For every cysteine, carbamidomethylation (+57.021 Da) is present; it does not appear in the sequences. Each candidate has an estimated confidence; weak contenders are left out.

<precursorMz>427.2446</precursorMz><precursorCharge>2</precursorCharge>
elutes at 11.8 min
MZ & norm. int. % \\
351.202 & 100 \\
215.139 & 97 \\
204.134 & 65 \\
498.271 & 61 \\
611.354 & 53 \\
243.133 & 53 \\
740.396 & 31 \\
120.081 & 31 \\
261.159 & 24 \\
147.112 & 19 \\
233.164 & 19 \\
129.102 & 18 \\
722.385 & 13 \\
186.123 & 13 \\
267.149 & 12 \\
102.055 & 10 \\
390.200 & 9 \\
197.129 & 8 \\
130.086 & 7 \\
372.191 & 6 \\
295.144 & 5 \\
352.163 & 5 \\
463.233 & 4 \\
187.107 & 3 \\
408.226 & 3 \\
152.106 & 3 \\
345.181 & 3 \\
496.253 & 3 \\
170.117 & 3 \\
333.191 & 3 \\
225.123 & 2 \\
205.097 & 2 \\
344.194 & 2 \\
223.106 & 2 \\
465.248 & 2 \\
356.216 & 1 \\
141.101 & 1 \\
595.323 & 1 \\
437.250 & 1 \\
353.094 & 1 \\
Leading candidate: LEIFFGK, very strong, 99%
Modifications: none
Molecular formula: C43H64N8O10
Precursor mass error: +0.1 ppm
Share of listed intensity explained: 95%
Bond coverage: 6 of 6
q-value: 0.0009
Order not shown by the fragments: none
Peaks accounted for: {"y1+": 147.112, "y2+": 204.134, "y3+": 351.202, "y4+": 498.271, "y5+": 611.354, "y6+": 740.396, "b2+": 243.133, "b3+": 356.216, "y1-H2O+": 129.102, "y1-NH3+": 130.086, "y2-H2O+": 186.123, "y2-NH3+": 187.107, "y3-H2O+": 333.191, "y6-H2O+": 722.385, "b2-H2O+": 225.123, "a2+": 215.139, "internal FG": 205.097, "internal IF-CO": 233.164, "internal IF": 261.159, "internal FF-CO": 267.149, "internal FF": 295.144, "internal FFG": 352.163, "internal EIF-H2O": 372.191, "internal EIF": 390.200, "internal IFF": 408.226, "internal IFFG": 465.248, "Imm-E": 102.055, "Imm-F": 120.081}

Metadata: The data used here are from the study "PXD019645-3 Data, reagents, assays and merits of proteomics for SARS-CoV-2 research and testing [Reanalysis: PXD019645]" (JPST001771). The study provides deep proteomes of cell line models used in SARS-CoV-2 research (Calu-3, Caco-2, ACE2-transfected A549, Vero E6) and follows proteome changes upon SARS-CoV-2 infection of Vero E6 cells. It also builds spectral libraries for DIA and PRM assays of viral proteins. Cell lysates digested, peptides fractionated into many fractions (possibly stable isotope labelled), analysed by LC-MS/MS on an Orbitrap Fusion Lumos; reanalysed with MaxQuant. Experimental condition: material: cells. Cleavage enzyme: trypsin. Instrument: Orbitrap Fusion Lumos.